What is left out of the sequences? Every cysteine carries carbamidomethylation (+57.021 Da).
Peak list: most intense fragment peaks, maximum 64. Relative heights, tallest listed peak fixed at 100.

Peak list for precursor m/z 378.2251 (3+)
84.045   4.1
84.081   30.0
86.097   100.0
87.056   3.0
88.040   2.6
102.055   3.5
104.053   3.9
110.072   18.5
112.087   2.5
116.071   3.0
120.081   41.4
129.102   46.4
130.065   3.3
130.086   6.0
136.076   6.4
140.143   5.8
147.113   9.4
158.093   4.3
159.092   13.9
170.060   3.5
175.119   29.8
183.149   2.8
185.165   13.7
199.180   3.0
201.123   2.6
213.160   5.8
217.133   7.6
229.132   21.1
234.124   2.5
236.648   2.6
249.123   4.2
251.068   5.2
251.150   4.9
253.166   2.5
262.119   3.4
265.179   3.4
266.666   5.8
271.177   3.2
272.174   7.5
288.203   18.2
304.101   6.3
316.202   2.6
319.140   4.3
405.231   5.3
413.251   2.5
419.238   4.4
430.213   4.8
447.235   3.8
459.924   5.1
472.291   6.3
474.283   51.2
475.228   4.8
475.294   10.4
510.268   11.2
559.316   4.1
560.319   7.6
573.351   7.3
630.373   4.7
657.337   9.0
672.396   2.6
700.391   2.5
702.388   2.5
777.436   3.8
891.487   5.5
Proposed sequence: IKNFGVWLR, probability 99%
Elemental formula: C55H85N15O11
Monoisotopic mass: 1131.6553 Da
Share of listed intensity explained: 57%
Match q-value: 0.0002
Observed mass: 1131.653 Da
Residues whose order the peaks leave open: I1-K2
Identified fragments:
- 86.097: Imm-L/I
- 474.283: y3
- 120.081: Imm-F
- 84.081: Imm-K-NH3
- 175.119: y1
- 229.132: y3-NH3++
- 288.203: y2
- 159.092: Imm-W
- 560.319: b5
- 573.351: y4
- 891.487: y7
- 630.373: y5
- 158.093: y1-NH3
- 319.140: NFG internal
- 777.436: y6
- 447.235: KNFG internal
- 262.119: NF internal
- 271.177: y2-NH3
- 87.056: Imm-N
- 234.124: NF-CO internal
- 112.087: Imm-R-NH3

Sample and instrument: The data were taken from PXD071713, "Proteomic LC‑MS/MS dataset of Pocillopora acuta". The biological source of the sample is Pocillopora acuta. Recorded for this sample: material: whole larvae (pool of 10); time: planula larva. Peptides were produced with trypsin as the protease. The instrument in this experiment was Q Exactive HF; ions were fragmented by HCD.